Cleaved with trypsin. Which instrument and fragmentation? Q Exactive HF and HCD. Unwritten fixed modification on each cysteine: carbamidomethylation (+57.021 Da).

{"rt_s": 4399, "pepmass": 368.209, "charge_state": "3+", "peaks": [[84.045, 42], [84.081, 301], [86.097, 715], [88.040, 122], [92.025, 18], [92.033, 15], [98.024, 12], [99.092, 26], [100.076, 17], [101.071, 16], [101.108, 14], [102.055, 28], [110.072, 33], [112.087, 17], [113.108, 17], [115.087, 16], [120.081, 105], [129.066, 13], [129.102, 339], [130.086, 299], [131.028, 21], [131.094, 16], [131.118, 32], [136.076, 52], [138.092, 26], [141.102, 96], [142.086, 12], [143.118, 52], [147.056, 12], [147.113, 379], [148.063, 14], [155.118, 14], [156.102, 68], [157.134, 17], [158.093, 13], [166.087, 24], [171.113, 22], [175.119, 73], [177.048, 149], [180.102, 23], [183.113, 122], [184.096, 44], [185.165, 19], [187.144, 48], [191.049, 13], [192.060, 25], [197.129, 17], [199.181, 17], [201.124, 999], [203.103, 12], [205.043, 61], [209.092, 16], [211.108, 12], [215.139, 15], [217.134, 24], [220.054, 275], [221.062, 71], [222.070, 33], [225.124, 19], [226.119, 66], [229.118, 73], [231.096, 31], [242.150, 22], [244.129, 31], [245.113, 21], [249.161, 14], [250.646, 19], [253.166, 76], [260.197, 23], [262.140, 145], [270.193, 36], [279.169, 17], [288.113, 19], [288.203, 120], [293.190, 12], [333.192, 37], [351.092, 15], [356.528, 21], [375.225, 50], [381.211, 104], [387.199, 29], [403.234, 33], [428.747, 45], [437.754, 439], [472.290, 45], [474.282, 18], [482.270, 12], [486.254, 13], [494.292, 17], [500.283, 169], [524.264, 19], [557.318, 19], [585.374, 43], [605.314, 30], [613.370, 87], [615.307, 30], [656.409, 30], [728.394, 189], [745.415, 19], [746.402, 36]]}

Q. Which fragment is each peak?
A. y1+ +K = 147.113 | y2+ +D = 262.140 | y3+ +L = 375.225 | y5+ +TE = 605.314 | y6++ +R = 381.211 | y7++ +L = 437.754 | y8++ +L = 494.292 | b2+ +DL = 229.118 | b6+ = 728.394 | y1-H2O+ = 129.102 | y1-NH3+ = 130.086 | y2-H2O+ = 244.129 | y2-NH3+ = 245.113 | y4-H2O+ = 486.254 | y7-H2O++ = 428.747 | b2-H2O+ = 211.108 | a1+ = 88.040 | a2+ = 201.124 | int TE-CO = 203.103 | int TE = 231.096 | int LR = 270.193 | int RTE = 387.199 | int LRTE = 500.283 | Imm-E-H2O = 84.045 | Imm-K-NH3 = 84.081 | Imm-L/I = 86.097 | Imm-K = 101.108 | Imm-E = 102.055 | Imm-R-NH3 = 112.087

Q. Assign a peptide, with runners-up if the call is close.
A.
  DLLRTELDK - 0.99

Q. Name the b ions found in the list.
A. b2 and b6.

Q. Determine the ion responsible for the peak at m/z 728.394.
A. Ion: b6+. m/z: 728.394. Corresponds to the first 6 residues (DLLRTE), charge 1+.

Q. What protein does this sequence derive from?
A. Uncharacterized protein F13E6.1 (F13E6.1, P55326, Caenorhabditis elegans), residues 62 to 70.

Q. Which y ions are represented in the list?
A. y1, y2, y3, y5, y6, y7 and y8.